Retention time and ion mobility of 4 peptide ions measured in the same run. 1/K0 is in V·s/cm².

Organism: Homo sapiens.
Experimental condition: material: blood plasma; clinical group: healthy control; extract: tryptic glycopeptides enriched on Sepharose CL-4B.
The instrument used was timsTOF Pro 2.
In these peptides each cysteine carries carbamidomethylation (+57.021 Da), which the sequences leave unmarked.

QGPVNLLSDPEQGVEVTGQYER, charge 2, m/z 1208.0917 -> 1/K0 1.215, RT 16.3 min
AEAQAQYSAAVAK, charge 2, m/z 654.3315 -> 1/K0 0.919, RT 8.1 min
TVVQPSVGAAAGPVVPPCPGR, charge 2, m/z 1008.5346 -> 1/K0 1.110, RT 13.5 min
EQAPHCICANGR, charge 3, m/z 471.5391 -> 1/K0 0.807, RT 4.0 min